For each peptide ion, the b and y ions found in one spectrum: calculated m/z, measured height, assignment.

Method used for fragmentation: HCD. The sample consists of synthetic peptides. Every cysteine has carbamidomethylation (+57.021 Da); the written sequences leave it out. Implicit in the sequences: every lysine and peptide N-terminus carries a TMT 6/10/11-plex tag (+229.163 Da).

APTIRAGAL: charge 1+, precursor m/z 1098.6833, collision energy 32
[967.59]=260 b8;[896.55]=190 b7;[798.48]=609 y8;[768.49]=859 b5;
[612.39]=519 b4;[600.38]=290 y6;[499.31]=320 b3;[487.30]=210 y5;
[301.21]=999 b1

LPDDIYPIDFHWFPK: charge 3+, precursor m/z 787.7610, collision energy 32
[1418.74]=130 b10;[1415.77]=30 y9;[1271.67]=160 b9;[1205.63]=20 y7;
[1156.65]=30 b8;[1090.60]=20 y6;[1010.01]=50 y14^2;[946.51]=360 b6;
[944.98]=50 b13^2;[943.54]=50 y5;[903.97]=10 y12^2;[871.44]=90 b12^2;
[846.46]=20 y11^2;[806.48]=370 y4;[789.92]=30 y10^2;[783.45]=200 b5;
[778.40]=220 b11^2;[708.39]=100 y9^2;[670.36]=210 b4;[620.40]=539 y3;
[603.32]=30 y7^2;[555.33]=80 b3;[545.81]=90 y6^2;[473.33]=999 y2;
[472.27]=120 y5^2;[376.28]=180 y1;[343.25]=260 b1

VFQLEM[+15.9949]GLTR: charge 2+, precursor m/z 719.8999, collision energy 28
[1264.68]=80 b9;[1163.63]=80 b8;[1110.56]=340 y9;[993.53]=100 b6;
[963.49]=110 y8;[846.49]=400 b5;[835.43]=90 y7;[722.35]=90 y6;
[717.45]=270 b4;[604.37]=260 b3;[593.31]=300 y5;[476.31]=220 b2;
[446.27]=130 y4;[329.24]=999 b1;[276.17]=70 y2;[175.12]=450 y1

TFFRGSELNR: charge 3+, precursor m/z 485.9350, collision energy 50
[675.34]=310 y6;[625.35]=150 b3;[618.32]=90 y5;[563.29]=20 y9^2;
[531.29]=90 y4;[527.78]=50 b7^2;[489.76]=10 y8^2;[478.29]=569 b2;
[463.26]=50 b6^2;[419.74]=40 b5^2;[402.25]=260 y3;[391.23]=70 b4^2;
[331.22]=999 b1;[289.16]=130 y2;[175.12]=859 y1

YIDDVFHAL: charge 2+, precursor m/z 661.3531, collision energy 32
[982.51]=999 b6;[835.44]=509 b5;[736.37]=420 b4;[701.36]=20 y6;
[621.34]=130 b3;[595.81]=400 b8^2;[586.33]=40 y5;[560.29]=899 b7^2;
[506.32]=40 b2;[487.27]=60 y4;[393.23]=50 b1;[340.20]=420 y3;
[203.14]=30 y2;[132.10]=10 y1

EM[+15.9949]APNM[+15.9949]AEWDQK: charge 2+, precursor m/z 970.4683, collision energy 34
[1436.60]=30 b10;[1434.69]=10 y10;[1363.65]=60 y9;[1135.50]=20 b8;
[1005.52]=90 y6;[934.48]=90 y5;[805.44]=220 y4;[788.38]=50 b5;
[682.33]=50 y9^2;[674.34]=10 b4;[619.36]=170 y3;[577.29]=230 b3;
[506.25]=190 b2;[504.33]=999 y2;[376.28]=270 y1;[359.21]=340 b1

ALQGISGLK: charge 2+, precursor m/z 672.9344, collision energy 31
[1044.66]=523 y8;[969.59]=285 b8;[931.58]=523 y7;[856.51]=143 b7;
[803.52]=904 y6;[799.49]=238 b6;[746.50]=190 y5;[712.46]=571 b5;
[633.41]=999 y4;[599.37]=380 b4;[546.38]=333 y3;[542.35]=714 b3;
[489.36]=95 y2;[414.29]=666 b2;[376.28]=476 y1;[301.21]=714 b1

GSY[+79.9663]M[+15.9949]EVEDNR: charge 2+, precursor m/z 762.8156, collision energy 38
[1236.47]=40 b8;[1121.44]=10 b7;[992.40]=20 b6;[893.33]=50 b5;
[764.29]=20 b4;[761.34]=30 y6;[632.30]=80 y5;[617.25]=60 b3;
[533.23]=30 y4;[404.19]=100 y3;[374.22]=60 b2;[289.16]=999 y2;
[287.19]=70 b1;[175.12]=150 y1

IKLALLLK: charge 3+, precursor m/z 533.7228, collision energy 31
[1223.89]=20 b7;[1110.80]=40 b6;[997.72]=50 b5;[899.65]=80 y6;
[884.63]=50 b4;[786.57]=160 y5;[715.53]=410 y4;[700.51]=30 b2;
[628.96]=240 y7^2;[612.45]=270 b7^2;[602.44]=480 y3;[555.90]=869 b6^2;
[499.36]=999 b5^2;[489.36]=569 y2;[442.82]=989 b4^2;[407.30]=310 b3^2;
[376.28]=380 y1;[350.76]=190 b2^2;[343.25]=70 b1

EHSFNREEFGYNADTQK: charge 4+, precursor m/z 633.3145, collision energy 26
[1013.96]=55 b15^2;[963.43]=406 b14^2;[905.92]=329 b13^2;[905.49]=22 y6;
[870.40]=724 b12^2;[813.38]=692 b11^2;[791.45]=66 y5;[731.85]=450 b10^2;
[720.41]=351 y4;[718.99]=11 b16^3;[703.34]=143 b9^2;[676.31]=406 b15^3;
[642.63]=527 b14^3;[629.80]=351 b8^2;[605.38]=582 y3;[604.28]=373 b13^3;
[580.60]=736 b12^3;[565.28]=22 b7^2;[542.59]=88 b11^3;[504.33]=823 y2;
[500.76]=22 b6^2;[496.27]=33 b2;[488.24]=77 b10^3;[453.25]=22 y6^2;
[396.23]=22 y5^2;[376.28]=999 y1;[360.71]=66 y4^2;[359.21]=11 b1;
[303.19]=329 y3^2;[292.16]=11 b3^2;[252.67]=143 y2^2

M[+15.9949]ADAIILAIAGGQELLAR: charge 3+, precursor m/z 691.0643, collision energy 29
[1342.76]=10 b12;[1285.74]=10 b11;[1228.72]=20 b10;[1211.71]=60 y12;
[1157.68]=30 b9;[1098.63]=150 y11;[1044.60]=260 b8;[1027.59]=250 y10;
[973.56]=100 b7;[914.51]=649 y9;[860.47]=619 b6;[843.47]=999 y8;
[786.45]=230 y7;[747.39]=500 b5;[729.43]=50 y6;[634.31]=100 b4;
[601.37]=40 y5;[514.30]=10 y10^2;[472.32]=50 y4;[457.76]=20 y9^2;
[359.24]=80 y3;[246.16]=80 y2;[175.12]=60 y1

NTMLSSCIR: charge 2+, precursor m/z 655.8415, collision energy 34
[1136.56]=210 b8;[1023.48]=400 b7;[967.47]=380 y8;[866.42]=270 y7;
[863.45]=290 b6;[776.42]=340 b5;[735.38]=270 y6;[689.39]=549 b4;
[622.30]=270 y5;[576.30]=559 b3;[535.27]=120 y4;[445.26]=360 b2;
[344.21]=649 b1;[288.20]=150 y2;[175.12]=999 y1